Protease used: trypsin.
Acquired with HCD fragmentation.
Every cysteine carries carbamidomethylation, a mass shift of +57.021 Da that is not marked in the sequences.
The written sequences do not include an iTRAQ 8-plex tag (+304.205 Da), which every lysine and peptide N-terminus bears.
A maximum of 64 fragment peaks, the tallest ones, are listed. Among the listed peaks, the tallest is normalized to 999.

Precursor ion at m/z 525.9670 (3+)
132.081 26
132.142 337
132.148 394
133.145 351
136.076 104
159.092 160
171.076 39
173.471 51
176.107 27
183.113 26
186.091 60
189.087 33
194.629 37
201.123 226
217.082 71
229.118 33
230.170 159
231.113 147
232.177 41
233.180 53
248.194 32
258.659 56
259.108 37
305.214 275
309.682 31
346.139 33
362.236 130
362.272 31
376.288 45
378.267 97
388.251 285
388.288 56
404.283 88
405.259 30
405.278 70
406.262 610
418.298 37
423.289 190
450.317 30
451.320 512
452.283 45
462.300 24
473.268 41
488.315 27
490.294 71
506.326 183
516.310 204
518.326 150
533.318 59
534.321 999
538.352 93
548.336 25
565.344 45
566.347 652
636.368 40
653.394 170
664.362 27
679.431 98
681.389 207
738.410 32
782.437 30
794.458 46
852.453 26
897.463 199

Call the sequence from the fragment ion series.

Precursor m/z 525.9670 at 3+ works out to 1574.879 Da neutral mass.

y series, reading in from the C-terminus, initial value water plus a proton (19.018):
y1 451.320: +432.302 = K(+304.21)
y2 566.347: +115.027 = D
y3 679.431: +113.084 = L/I
y4 794.458: +115.027 = D
From the last y ion to the intact peptide (MH+): 781.43 = a gap, not read here

b ions read from the N-terminal end; the starting point is a proton (1.007):
b1 406.262: +405.255 = T with the terminal +304.21
b2 534.321: +128.059 = Q
b3 681.389: +147.068 = F
b4 782.437: +101.048 = T
b5 897.463: +115.026 = D
Spacing between the final b ion and MH+ minus water: 660.41 = a gap, not read here

Answer: the peptide is TQFTDIDK, with calculated mass 1574.877 Da. The masses do not tell L from I, so that choice is not read from the ladders.

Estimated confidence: 99%
Explained peaks:
ion	m/z
b2	534.321
y2	566.347
b1	406.262
y1	451.320
whole tag	305.214
int DI-CO	201.123
b3	681.389
b2-H2O	516.310
b5	897.463
a2	506.326
a3	653.394
y3	679.431
a1	378.267
int TD	217.082
y4	794.458
int TD-CO	189.087
int DI	229.118
b4	782.437
b3-NH3	664.362
y2-H2O	548.336